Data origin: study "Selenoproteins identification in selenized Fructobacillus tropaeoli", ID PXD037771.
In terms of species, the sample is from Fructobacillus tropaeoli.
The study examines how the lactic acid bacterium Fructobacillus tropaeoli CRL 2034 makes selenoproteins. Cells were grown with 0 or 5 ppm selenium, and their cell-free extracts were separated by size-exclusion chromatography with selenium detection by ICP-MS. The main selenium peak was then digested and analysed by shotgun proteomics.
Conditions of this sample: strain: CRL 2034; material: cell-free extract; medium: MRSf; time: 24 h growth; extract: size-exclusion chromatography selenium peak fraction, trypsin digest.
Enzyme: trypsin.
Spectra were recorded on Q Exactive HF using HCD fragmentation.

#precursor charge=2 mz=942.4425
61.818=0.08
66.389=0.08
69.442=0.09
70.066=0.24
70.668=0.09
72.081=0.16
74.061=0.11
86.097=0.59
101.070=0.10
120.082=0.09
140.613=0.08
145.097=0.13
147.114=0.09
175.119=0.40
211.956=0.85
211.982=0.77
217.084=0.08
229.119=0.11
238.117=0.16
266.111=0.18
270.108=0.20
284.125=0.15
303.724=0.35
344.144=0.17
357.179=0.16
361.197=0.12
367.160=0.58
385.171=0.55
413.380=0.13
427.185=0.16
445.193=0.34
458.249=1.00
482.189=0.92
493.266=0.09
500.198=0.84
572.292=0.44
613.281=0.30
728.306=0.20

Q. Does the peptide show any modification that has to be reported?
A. Yes. Modification entry: cyclisation to pyroglutamate on the N-terminus.

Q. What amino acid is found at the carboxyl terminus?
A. R (arginine).

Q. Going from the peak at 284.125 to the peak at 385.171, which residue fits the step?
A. The residue mass of threonine (T) is 101.048, which matches the gap of 101.046.

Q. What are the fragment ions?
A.
- 70.066: imm P
- 72.081: imm V
- 74.061: imm T
- 86.097: imm L/I
- 101.070: imm Q
- 175.119: y1
- 229.119: int DL
- 266.111: b3-H2O
- 284.125: b3
- 344.144: int DLD
- 357.179: a4
- 361.197: y2
- 367.160: b4-H2O
- 385.171: b4
- 445.193: int TDLD
- 458.249: y3
- 482.189: b5-H2O
- 500.198: b5
- 572.292: y4
- 613.281: b6
- 728.306: b7

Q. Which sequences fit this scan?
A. (pyro)-QTATDLDLVDQENPWR (prob. 99%)